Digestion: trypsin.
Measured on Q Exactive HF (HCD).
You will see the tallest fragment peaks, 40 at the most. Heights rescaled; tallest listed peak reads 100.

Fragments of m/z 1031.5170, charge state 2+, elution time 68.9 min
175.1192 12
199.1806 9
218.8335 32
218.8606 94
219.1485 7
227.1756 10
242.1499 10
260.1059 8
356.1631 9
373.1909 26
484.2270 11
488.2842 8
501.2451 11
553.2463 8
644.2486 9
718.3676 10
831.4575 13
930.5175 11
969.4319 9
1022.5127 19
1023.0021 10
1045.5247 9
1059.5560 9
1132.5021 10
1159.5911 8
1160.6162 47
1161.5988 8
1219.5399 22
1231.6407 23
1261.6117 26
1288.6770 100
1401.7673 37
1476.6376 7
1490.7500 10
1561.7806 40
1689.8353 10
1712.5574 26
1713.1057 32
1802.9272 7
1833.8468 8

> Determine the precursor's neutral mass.
2061.019 Da, i.e. (m/z − 1.00728) × 2.

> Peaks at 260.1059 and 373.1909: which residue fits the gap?
Observed 113.0850, residue mass 113.0841, matched to leucine or isoleucine (L/I).

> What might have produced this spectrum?
QMLQC[Carbamidomethyl]LGATEVLTEAEIR, probability 99%

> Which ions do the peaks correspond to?
175.12: y1 +R; 488.28: y4 +AEI; 718.37: y6 +TE; 831.46: y7 +L; 930.52: y8 +V; 1059.56: y9 +E; 1160.62: y10 +T; 1231.64: y11 +A; 1288.68: y12 +G; 1401.77: y13 +L; 1561.78: y14 +C[Carbamidomethyl]; 1689.84: y15 +Q; 1802.93: y16 +L; 260.11: b2 +QM; 373.19: b3 +L; 501.25: b4 +Q; 1132.50: b10; 356.16: b3-NH3; 484.23: b4-NH3; 644.25: b5-NH3; 1022.51: precursor-H2O^2+; 1023.00: precursor-NH3^2+; 242.15: internal-LQ

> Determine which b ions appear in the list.
b2, b3, b4 and b10.

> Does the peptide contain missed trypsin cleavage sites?
None present.

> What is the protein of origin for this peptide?
Enoyl-[acyl-carrier-protein] reductase, mitochondrial (Mecr, Q9V6U9), residues 206 to 223 (shared; other genes: 1).

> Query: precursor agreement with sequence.
The mass error is -1.9 ppm, as the calculated m/z is 1031.5190.